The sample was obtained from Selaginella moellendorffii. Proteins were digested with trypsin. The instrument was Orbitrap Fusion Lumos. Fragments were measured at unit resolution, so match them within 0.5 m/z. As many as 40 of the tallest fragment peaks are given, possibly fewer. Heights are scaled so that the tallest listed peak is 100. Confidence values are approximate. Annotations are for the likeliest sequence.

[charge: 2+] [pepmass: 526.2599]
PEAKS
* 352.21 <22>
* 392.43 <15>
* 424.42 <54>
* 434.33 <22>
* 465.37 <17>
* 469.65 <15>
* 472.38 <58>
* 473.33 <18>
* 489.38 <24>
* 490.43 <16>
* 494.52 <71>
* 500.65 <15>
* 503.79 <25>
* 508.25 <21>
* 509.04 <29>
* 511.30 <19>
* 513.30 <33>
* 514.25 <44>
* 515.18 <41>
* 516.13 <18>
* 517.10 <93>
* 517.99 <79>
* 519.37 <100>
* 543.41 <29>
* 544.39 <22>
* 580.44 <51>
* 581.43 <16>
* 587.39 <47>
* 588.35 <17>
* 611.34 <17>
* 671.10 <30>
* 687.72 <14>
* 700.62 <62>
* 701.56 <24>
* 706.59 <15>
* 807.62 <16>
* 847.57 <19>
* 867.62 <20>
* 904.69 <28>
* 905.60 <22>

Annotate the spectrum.
472.38 y4, 587.39 y5, 700.62 y6, 847.57 y7, 424.42 y7++, 904.69 y8, 352.21 b3, 465.37 b4, 580.44 b5, 517.10 prec-H2O++, 473.33 y4 iso1, 581.43 b5 iso1, 588.35 y5 iso1, 701.56 y6 iso1

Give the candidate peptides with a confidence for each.
FGM[Oxidation]LDPVEK
Match confidence: firm, 99%

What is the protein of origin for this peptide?
Peroxiredoxin (SELMODRAFT_181036, D8SMC0), residues 109 to 117 (other genes whose proteins hold it: 1).

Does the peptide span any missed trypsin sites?
Zero missed sites.

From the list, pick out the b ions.
b3, b4 and b5.

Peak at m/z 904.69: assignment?
At m/z 904.69: y8, corresponding to the last 8 residues (GMLDPVEK), charge 1+.